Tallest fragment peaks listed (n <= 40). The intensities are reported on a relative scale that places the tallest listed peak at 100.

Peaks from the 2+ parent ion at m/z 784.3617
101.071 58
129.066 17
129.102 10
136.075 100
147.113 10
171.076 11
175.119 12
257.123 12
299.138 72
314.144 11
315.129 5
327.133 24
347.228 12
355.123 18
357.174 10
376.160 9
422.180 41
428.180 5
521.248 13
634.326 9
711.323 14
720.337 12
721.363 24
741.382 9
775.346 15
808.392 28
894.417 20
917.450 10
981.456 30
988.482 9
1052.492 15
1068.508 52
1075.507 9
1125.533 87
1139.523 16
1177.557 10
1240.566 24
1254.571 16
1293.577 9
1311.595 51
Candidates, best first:
  GAQGEGPYSSLVSC[Carbamidomethyl]R: 0.99
Modifications: carbamidomethylation on C14
Chemical formula: C64H102N20O24S
Calculated mass: 1566.7097 Da
Bonds covered: 11 of 14
Species: Homo sapiens
Annotated peaks:
136.075	Imm-Y
1125.533	y10
101.071	a2
1068.508	y9
1311.595	y12
422.180	y3
808.392	y7
721.363	y6
129.066	b2
1254.571	y11
775.346	precursor-H2O++
711.323	y13-H2O++
521.248	y4
257.123	b3
720.337	y13++
175.119	y1
314.144	b4
634.326	y5
1293.577	y12-H2O
315.129	QGE internal

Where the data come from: The biological source of the sample is Homo sapiens. Conditions of this sample: fraction: 02. The data were collected using HCD fragmentation.